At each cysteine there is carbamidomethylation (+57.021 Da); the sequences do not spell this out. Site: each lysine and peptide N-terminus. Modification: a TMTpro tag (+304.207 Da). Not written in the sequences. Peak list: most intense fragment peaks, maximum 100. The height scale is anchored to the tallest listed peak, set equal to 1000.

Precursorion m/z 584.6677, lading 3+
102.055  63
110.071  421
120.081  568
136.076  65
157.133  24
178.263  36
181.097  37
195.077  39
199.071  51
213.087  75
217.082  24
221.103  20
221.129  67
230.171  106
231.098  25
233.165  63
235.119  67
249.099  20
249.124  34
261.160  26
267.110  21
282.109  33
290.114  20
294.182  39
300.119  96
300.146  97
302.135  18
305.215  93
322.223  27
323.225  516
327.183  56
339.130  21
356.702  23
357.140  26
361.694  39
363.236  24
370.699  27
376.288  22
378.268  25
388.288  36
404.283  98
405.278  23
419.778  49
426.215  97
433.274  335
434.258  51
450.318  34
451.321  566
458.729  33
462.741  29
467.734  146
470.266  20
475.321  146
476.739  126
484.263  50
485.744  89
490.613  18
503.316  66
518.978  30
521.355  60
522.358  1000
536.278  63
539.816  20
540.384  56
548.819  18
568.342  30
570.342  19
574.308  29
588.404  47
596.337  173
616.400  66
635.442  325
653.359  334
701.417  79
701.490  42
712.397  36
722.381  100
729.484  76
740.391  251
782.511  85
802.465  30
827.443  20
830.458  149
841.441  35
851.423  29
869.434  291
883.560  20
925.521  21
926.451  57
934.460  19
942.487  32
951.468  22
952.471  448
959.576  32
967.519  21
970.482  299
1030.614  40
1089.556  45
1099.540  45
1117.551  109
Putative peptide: QYGSETFLAK 0.99
Matched intensity: 59%
Backbone bonds with an ion: 9 of 9
Order not shown by the fragments: none
What each peak is:
y2 522.358
imm. F 120.081
y1 451.321
b6-H2O 952.471
b1 433.274
b3 653.359
y3 635.442
b6 970.482
b5 869.434
b4 740.391
b2 596.337
b7 1117.551
b4-H2O 722.381
tag ion 305.215
y4 782.511
internal ET-H2O 213.087
internal TF-CO 221.129
imm. Y 136.076
imm. E 102.055
internal FL-CO 233.165
internal SE-H2O 199.071
a7 1089.556
b7-H2O 1099.540
a4 712.397
a5 841.441
internal TF 249.124
a6 942.487
a2 568.342
b5-H2O 851.423
internal FL 261.160
internal ET 231.098
internal SE 217.082
a1 405.278
y5 883.560

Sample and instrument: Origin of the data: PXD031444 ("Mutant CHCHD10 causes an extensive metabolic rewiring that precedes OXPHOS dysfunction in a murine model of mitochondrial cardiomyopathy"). The sample derives from Mus musculus. The sample: material: heart. Digestion of the proteins employed trypsin. Data were collected with HCD fragmentation on Orbitrap Fusion Lumos.